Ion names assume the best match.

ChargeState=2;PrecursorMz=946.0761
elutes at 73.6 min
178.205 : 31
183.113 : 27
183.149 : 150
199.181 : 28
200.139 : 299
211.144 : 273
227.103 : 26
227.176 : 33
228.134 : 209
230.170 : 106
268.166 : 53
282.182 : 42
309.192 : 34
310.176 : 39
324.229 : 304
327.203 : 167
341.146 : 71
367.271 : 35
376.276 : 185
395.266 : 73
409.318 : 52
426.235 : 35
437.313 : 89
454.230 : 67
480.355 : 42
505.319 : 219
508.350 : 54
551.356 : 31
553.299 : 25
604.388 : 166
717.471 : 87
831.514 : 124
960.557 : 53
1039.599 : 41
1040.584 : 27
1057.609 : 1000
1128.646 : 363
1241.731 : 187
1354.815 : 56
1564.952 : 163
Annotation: 376.28: y1 +K(+229.16), 505.32: y2 +E, 604.39: y3 +V, 717.47: y4 +L, 831.51: y5 +N, 960.56: y6 +E, 1057.61: y7 +P, 1128.65: y8 +A, 1241.73: y9 +L, 1354.82: y10 +L, 1564.95: y12 +PL, 228.13: b2 +NL, 327.20: b3 +V, 1039.60: y7-H2O, 1040.58: y7-NH3, 309.19: b3-H2O, 310.18: b3-NH3, 200.14: a2, 183.15: PL-CO internal, 199.18: LL-CO internal, 211.14: PL internal, 227.10: PE internal, 227.18: LL internal, 282.18: LAP internal, 324.23: PLL internal, 341.15: PEN internal, 395.27: LLAP internal, 437.31: PLLL internal, 454.23: PENL internal, 508.35: PLLLA internal, 553.30: PENLV internal, 230.17: cleaved tag
Call: NLVPLLLAPENLVEK(+229.16) - 0.99
Modifications: a TMT 6/10/11-plex tag on K15
Chemical formula: C85[13C]4H152N19[15N]O24
Calculated mass: 1890.1393 Da
Error: -0.9 ppm
Intensity explained: 94%
Bonds covered: 12 of 14
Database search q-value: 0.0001
Species: Mus musculus
Measured neutral mass: 1890.138 Da
Residues the ladder does not order: N1-L2, P4-L5

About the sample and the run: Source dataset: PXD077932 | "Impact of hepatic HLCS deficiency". Sampled organism(s): Mus musculus. Conditions of this sample: run type: fraction series; material: liver; genotype: Hlcs floxed; time: 24 h fasted; tmt mix: eGFP-injected control and iCre-injected Hlcs liver knockout; fraction: 7. Digestion: trypsin. Which instrument and fragmentation? Orbitrap Fusion Lumos and HCD.